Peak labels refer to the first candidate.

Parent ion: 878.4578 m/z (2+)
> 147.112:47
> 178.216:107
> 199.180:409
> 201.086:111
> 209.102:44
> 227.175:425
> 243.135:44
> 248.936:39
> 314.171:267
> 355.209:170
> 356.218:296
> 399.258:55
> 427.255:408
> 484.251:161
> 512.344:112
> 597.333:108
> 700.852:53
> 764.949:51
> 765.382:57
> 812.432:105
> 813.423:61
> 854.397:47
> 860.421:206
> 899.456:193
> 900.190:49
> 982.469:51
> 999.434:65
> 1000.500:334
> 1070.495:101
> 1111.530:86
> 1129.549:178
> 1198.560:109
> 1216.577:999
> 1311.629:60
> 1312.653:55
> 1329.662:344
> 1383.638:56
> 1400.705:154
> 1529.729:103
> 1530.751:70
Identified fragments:
147.112	y1+
355.209	y3+
484.251	y4+
597.333	y5+
812.432	y7+
899.456	y8+
1000.500	y9+
1129.549	y10+
1216.577	y11+
1329.662	y12+
1400.705	y13+
700.852	y13++
1529.729	y14+
765.382	y14++
227.175	b2+
356.218	b3+
427.255	b4+
1111.530	y10-H2O+
1198.560	y11-H2O+
1312.653	y12-NH3+
199.180	a2+
399.258	a4+
201.086	int EA
209.102	int HA
243.135	int LE
314.171	int LEA
Peptide: LLEAISETSSQLEHAK 99%
Modified residues: none
Molecular formula: C75H126N20O28
Monoisotopic mass: 1754.9050 Da
Error: -2.3 ppm
Bond coverage: 12 of 15
Source protein: A-kinase anchor protein 9 (AKAP9, Q99996)
Protein's organism: Homo sapiens
Stretches of unproven order: S10-Q11, H14-A15

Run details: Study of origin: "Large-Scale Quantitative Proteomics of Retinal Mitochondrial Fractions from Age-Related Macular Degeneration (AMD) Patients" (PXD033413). The sample derives from Homo sapiens. Experimental condition: material: retinal pigment epithelium, organelle-enriched fraction; clinical group: early AMD (Minnesota Grading System stage 2). Proteolysis was carried out with trypsin. The spectra were recorded on Orbitrap Fusion Lumos.